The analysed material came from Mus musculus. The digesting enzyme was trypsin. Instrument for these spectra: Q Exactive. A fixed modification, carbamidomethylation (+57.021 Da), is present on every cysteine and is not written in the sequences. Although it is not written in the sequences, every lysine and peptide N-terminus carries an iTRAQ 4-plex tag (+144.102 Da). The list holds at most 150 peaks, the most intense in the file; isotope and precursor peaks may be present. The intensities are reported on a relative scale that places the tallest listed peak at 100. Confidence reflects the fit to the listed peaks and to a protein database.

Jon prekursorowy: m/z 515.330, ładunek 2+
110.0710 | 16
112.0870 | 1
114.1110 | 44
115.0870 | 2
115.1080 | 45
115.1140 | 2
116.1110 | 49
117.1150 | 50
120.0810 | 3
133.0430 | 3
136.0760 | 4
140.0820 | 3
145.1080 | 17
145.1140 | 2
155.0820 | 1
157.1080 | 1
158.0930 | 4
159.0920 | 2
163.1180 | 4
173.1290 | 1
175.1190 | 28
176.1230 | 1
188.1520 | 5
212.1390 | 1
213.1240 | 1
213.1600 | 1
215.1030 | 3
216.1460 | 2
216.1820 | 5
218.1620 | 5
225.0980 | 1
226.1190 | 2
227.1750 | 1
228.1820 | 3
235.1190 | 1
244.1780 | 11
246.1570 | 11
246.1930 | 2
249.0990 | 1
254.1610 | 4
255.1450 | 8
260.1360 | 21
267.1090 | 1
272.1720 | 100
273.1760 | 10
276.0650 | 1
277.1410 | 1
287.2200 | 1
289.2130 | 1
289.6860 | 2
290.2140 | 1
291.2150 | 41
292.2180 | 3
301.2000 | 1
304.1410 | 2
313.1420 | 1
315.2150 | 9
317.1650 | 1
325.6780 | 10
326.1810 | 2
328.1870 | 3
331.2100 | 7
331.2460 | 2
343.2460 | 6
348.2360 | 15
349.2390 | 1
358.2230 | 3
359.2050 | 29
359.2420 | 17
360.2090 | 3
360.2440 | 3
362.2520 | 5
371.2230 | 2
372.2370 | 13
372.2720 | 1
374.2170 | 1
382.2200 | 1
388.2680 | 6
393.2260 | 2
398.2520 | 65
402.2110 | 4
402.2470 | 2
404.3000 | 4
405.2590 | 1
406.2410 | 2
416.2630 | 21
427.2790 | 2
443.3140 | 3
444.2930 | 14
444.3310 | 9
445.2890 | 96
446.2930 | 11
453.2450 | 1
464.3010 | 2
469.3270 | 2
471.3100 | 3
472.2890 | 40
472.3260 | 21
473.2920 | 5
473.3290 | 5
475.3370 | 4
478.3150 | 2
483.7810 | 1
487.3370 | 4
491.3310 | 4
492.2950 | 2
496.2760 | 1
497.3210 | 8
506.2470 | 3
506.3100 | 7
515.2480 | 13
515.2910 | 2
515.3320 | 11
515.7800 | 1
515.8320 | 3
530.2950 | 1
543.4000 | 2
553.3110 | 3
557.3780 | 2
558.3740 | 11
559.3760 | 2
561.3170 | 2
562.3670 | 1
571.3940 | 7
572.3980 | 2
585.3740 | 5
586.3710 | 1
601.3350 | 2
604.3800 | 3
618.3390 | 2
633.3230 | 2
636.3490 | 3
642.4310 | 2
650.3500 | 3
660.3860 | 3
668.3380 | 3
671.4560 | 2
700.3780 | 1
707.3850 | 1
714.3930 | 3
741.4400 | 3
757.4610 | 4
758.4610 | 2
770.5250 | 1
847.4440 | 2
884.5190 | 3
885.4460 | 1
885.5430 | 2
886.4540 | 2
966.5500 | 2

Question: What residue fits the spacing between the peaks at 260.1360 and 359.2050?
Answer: The gap comes to 99.0690. The residue that fits is valine (V), residue mass 99.0684.

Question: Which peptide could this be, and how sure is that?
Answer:
1) DVLIPGK 99%

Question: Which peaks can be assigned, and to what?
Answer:
- reporter ion, 114.1110
- reporter ion, 115.1080
- reporter ion, 115.1140
- reporter ion, 116.1110
- reporter ion, 117.1150
- cleaved tag, 145.1080
- b1, 260.1360
- y1, 291.2150
- y1 M+1, 292.2180
- a2, 331.2100
- y2, 348.2360
- y2 M+1, 349.2390
- b2, 359.2050
- b2 M+1, 360.2090
- y3-H2O, 427.2790
- a3, 444.2930
- y3, 445.2890
- y3 M+1, 446.2930
- b3, 472.2890
- b3 M+1, 473.2920
- p²⁺, 515.3320
- p²⁺ M+1, 515.8320
- a4, 557.3780
- y4, 558.3740
- y4 M+1, 559.3760
- b4, 585.3740
- y5, 671.4560
- y6, 770.5250

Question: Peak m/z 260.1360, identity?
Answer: m/z 260.1360: b1, the first residue (D), charge 1+.

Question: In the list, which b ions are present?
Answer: b1, b2, b3 and b4.